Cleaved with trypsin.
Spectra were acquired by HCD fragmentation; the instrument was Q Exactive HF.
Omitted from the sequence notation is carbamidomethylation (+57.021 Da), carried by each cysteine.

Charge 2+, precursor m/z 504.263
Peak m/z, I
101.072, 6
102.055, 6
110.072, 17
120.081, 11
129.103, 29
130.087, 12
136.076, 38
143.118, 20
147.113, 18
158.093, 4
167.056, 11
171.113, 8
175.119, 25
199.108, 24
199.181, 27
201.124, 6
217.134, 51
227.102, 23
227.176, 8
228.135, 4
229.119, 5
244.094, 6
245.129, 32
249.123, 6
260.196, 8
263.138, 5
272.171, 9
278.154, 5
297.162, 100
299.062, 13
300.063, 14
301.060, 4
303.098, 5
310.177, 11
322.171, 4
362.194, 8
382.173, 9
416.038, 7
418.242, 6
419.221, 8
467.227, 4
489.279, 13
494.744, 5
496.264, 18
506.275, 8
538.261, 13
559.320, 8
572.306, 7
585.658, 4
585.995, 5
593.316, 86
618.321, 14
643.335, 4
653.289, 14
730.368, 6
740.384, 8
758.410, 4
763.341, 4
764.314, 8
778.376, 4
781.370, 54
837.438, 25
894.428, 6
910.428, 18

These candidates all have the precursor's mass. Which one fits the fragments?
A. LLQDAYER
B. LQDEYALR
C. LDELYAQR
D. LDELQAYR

A, namely LLQDAYER. Looking at matched b and y ions, we get 6 for A, 2 for B, 3 for C and 3 for D.

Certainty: 99%
Identified fragments: 136.076 immonium Y, 199.181 a2, 175.119 y1, 653.289 y5, 538.261 y4, 382.173 y6-18^2, 227.176 b2, 764.314 y6-17, 102.055 immonium E, 101.072 immonium Q, 894.428 y7, 467.227 y3, 158.093 y1-17, 763.341 y6-18
Likely co-fragmented peptide: AVPFPPSHR (2+), giving 171.113 b2, 496.264 y4, 593.316 y5, 740.384 y6, 837.438 y7